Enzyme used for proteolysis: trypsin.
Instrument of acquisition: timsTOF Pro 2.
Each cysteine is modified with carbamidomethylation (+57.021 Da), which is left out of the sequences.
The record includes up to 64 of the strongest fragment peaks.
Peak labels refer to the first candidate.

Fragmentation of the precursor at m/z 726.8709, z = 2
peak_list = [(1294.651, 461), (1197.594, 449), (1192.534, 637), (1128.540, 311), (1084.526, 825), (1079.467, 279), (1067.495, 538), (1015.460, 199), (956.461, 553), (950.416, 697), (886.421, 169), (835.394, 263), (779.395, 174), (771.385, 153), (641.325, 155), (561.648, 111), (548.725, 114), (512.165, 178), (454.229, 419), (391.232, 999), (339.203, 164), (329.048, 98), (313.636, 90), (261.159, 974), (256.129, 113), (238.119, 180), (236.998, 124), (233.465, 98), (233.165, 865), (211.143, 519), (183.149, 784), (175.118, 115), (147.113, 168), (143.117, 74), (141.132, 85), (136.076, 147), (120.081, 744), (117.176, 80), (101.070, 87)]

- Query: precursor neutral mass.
  Applying (m/z − 1.00728) × 2 yields 1451.727 Da.

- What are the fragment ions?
  147.113 y1 +K; 391.232 y3 +PF; 641.325 y5 +SY; 956.461 y8 +DIS; 1084.526 y9 +Q; 1197.594 y10 +L; 1294.651 y11 +P; 256.129 b3 +ASP; 1067.495 y9-NH3; 238.119 b3-H2O; 183.149 int PL-CO; 211.143 int PL; 339.203 int PLQ; 454.229 int PLQD; 101.070 immonium Q; 120.081 immonium F; 136.076 immonium Y

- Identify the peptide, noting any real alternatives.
  ASPLQDISSYPFK [99%]

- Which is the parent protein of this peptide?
  Transmembrane protein 177 (GSPATT00035135001, A0C4D8), residues 170 to 182; number of other genes with the same peptide: 2.

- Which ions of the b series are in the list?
  b3.

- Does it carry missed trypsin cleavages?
  No site was missed.